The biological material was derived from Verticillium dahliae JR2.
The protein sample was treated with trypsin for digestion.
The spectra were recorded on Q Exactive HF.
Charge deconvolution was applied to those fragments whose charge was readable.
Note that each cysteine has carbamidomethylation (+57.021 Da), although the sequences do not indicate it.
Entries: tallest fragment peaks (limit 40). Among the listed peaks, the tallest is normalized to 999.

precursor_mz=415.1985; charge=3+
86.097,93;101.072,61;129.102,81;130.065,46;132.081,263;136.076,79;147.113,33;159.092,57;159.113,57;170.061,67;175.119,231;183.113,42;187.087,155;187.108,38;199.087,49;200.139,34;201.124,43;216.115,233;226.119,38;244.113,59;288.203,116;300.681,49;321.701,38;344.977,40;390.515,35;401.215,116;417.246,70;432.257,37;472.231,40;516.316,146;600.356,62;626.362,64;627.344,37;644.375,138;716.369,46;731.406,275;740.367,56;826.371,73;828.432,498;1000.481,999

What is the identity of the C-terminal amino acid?
R, that is, arginine.

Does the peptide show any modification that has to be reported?
The answer is no.

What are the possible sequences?
GWGDAAREPER (99%)

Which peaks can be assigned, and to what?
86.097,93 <unassigned>;101.072,61 <unassigned>;129.102,81 <unassigned>;130.065,46 <unassigned>;132.081,263 <unassigned>;136.076,79 <unassigned>;147.113,33 <unassigned>;159.092,57 <W immonium>;159.113,57 <unassigned>;170.061,67 <unassigned>;175.119,231 <y1>;183.113,42 <unassigned>;187.087,155 <unassigned>;187.108,38 <unassigned>;199.087,49 <unassigned>;200.139,34 <unassigned>;201.124,43 <unassigned>;216.115,233 <a2>;226.119,38 <unassigned>;244.113,59 <unassigned>;288.203,116 <unassigned>;300.681,49 <unassigned>;321.701,38 <unassigned>;344.977,40 <unassigned>;390.515,35 <unassigned>;401.215,116 <y3>;417.246,70 <unassigned>;432.257,37 <unassigned>;472.231,40 <y8^2>;516.316,146 <unassigned>;600.356,62 <unassigned>;626.362,64 <unassigned>;627.344,37 <unassigned>;644.375,138 <unassigned>;716.369,46 <unassigned>;731.406,275 <unassigned>;740.367,56 <y6-17>;826.371,73 <unassigned>;828.432,498 <y7>;1000.481,999 <y9>